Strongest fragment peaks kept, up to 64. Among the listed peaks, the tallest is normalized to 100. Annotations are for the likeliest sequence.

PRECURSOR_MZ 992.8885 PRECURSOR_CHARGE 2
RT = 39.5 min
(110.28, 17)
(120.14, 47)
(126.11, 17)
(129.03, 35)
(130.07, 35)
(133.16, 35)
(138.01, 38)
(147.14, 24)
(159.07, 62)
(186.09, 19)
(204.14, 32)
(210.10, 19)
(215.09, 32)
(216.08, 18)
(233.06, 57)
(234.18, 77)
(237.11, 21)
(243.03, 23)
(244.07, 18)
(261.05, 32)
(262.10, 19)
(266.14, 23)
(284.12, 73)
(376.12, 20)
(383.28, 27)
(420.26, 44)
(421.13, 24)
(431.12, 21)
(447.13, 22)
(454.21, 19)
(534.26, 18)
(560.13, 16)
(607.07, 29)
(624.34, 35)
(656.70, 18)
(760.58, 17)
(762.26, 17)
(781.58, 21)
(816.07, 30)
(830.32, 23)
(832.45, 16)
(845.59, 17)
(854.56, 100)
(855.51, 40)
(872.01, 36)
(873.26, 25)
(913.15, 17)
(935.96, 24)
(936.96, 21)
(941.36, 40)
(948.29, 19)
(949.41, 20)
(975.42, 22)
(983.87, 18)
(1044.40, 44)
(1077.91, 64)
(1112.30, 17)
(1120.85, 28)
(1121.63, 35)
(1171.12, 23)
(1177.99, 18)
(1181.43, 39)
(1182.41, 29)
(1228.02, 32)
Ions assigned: imm(F) at 120.14; y1-17 at 130.07; y1 at 147.14; imm(W) at 159.07; a2 at 215.09; y2 at 234.18; b2 at 243.03; y3 at 420.26; y5 at 624.34; y11^2 at 656.70; y7 at 854.56; y7 13C at 855.51; y15^2 at 872.01; y8 or b8 at 941.36; precursor-18^2 at 983.87; y9 at 1044.40; y10 at 1181.43; y10 13C at 1182.41
Potential peptides:
* IEGDEEMHCSDDGFWSK, 0.99
Mods: none; Organism: Homo sapiens; Observed mass: 1983.762 Da; Stretches of unproven order: I1-E2, G3-E6, C9-S10, G13-F14

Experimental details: The sample was obtained from Homo sapiens. Sample conditions: material: cerebrospinal fluid; clinical group: non-pregnant. Proteolysis was carried out with trypsin. Fragment spectra were generated by HCD and measured on Orbitrap Fusion Lumos. Low-resolution MS/MS; allow 0.5 m/z on fragment masses.